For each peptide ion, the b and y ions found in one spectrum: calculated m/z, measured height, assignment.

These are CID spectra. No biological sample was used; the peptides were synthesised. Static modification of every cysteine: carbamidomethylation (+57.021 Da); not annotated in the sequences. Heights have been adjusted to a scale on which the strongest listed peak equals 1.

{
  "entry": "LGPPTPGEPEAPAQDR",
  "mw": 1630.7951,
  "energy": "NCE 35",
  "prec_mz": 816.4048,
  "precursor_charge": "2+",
  "MZ": [731.352,1166.544,883.427,749.383,586.294,1046.515,759.863,657.331,1364.644,466.266,975.478,1069.491,1267.591,1457.691,1012.469,682.826,583.775,786.374,634.299,1342.664,620.340,535.249,1214.605,290.146,489.242,268.166,418.204,1143.568,365.218,563.319,1461.697,846.436,442.217,506.738,1518.718],
  "height": [1.000,0.309,0.273,0.137,0.136,0.088,0.082,0.054,0.046,0.042,0.024,0.018,0.014,0.013,0.012,0.009,0.008,0.007,0.007,0.007,0.005,0.005,0.004,0.004,0.003,0.003,0.003,0.003,0.002,0.002,0.002,0.001,0.001,0.001,0.001],
  "label": ["y(14)^2","y(11)","y(8)","b(8)","y(5)","b(11)","y(15)^2","y(6)","y(13)","b(5)","b(10)","y(10)","y(12)","b(15)","y(9)","y(13)^2","y(11)^2","y(7)","y(12)^2","b(14)","b(7)","y(10)^2","b(13)","y(2)","y(4)","b(3)","y(3)","b(12)","b(4)","b(6)","y(14)","b(9)","y(8)^2","y(9)^2","y(15)"]
}

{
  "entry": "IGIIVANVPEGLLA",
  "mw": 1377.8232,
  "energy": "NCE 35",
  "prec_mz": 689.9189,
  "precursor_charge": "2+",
  "MZ": [1176.699,599.340,780.498,681.429,883.488,496.349,1063.615,567.386,812.451,698.408,1006.593,397.281,982.557,203.139,877.551,502.287,1095.641,284.197,316.223,373.245,1265.746,1289.783,1208.725],
  "height": [1.000,0.838,0.486,0.307,0.203,0.146,0.144,0.114,0.113,0.106,0.077,0.070,0.069,0.051,0.041,0.036,0.032,0.031,0.013,0.007,0.005,0.004,0.002],
  "label": ["b(12)","y(6)","b(8)","b(7)","y(9)","b(5)","b(11)","b(6)","y(8)","y(7)","b(10)","b(4)","y(10)","y(2)","b(9)","y(5)","y(11)","b(3)","y(3)","y(4)","y(13)","b(13)","y(12)"]
}

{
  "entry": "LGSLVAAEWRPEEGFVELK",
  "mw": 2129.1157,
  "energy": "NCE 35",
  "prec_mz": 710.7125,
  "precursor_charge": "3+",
  "MZ": [830.920,880.454,795.402,695.362,759.883,980.512,542.301,1047.536,1009.023,602.322,470.297,936.996,692.398,541.334,927.493,371.229,524.271,612.372,258.145,741.414,935.970,260.197,655.349,821.440,821.915,871.449,1083.595,590.827,411.224,389.239,950.483,992.512,748.381,488.308,318.192,1203.637,1180.647],
  "height": [1.000,0.552,0.382,0.255,0.175,0.137,0.120,0.112,0.106,0.103,0.070,0.063,0.041,0.039,0.035,0.034,0.031,0.030,0.023,0.021,0.015,0.015,0.011,0.010,0.010,0.010,0.009,0.006,0.005,0.004,0.003,0.003,0.003,0.003,0.001,0.001,0.001],
  "label": ["y(14)^2","y(15)^2","y(13)^2","y(11)^2","y(12)^2","y(17)^2","b(10)^2","y(9)","y(18)^2","y(10)^2","b(5)","y(16)^2","y(6)","b(6)","b(9)","b(4)","y(9)^2","b(7)","b(3)","b(8)","b(17)^2","y(2)","b(12)^2","y(7)","b(15)^2","b(16)^2","b(10)","b(11)^2","y(7)^2","y(3)","y(8)","b(18)^2","b(14)^2","y(4)","y(5)^2","y(10)","b(11)"]
}

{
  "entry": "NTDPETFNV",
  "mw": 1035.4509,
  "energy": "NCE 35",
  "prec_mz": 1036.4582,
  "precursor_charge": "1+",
  "MZ": [805.336,706.341,919.379,658.268,821.368,557.220,922.415,480.245,331.125,379.198,428.178,609.288],
  "height": [1.000,0.644,0.327,0.137,0.117,0.044,0.022,0.019,0.008,0.008,0.005,0.003],
  "label": ["b(7)","y(6)","b(8)","b(6)","y(7)","b(5)","y(8)","y(4)","b(3)","y(3)","b(4)","y(5)"]
}